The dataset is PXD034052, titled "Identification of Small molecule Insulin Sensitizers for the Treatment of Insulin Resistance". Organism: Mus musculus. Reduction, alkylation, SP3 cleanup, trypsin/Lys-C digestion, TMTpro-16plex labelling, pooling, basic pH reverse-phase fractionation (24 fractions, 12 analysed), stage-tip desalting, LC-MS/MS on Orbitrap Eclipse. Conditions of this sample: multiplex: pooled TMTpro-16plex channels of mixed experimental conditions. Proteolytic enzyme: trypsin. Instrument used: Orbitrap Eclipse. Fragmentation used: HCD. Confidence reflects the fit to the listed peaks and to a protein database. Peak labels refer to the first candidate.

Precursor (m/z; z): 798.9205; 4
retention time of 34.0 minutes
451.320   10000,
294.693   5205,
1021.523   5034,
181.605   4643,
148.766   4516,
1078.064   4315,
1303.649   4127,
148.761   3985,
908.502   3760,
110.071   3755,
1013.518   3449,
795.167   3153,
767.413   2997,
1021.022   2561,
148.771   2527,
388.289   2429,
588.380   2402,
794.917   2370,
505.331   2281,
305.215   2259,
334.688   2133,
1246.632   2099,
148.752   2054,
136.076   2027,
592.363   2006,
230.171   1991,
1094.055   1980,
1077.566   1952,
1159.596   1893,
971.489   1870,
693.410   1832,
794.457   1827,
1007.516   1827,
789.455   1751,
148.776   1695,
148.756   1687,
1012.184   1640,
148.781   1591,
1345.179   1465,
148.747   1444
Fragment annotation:
ion	m/z
y1	451.320
y2	588.380
y2^2+	294.693
y4	789.455
b2	505.331
b3	592.363
b4	693.410
b5	794.457
b6	908.502
b15^2+	971.489
b16^2+	1021.022
b17^2+	1077.566
Imm-H	110.071
Imm-Y	136.076
cleaved tag	305.215
b16^2+ isotope	1021.523
b17^2+ isotope	1078.064
Assignment: [+304.2071]-SLSTTNVFAC[+57.0215]SDRPTVIYSSNHK[+304.2071]
Confidence in the match: 0.99
Other contenders: none close
Modified residues: a TMTpro tag on the N-terminus, carbamidomethylation on C10 and a TMTpro tag on K23 | Theoretical neutral mass: 3191.6530 Da | Mass error: -0.0 ppm | Matched intensity: 49% | Protein: DNA damage-binding protein 1 (Ddb1, Q3U1J4) | Protein's organism: Mus musculus | Stretches of unproven order: S1-L2, V7-T15, Y18-S19, S20-N21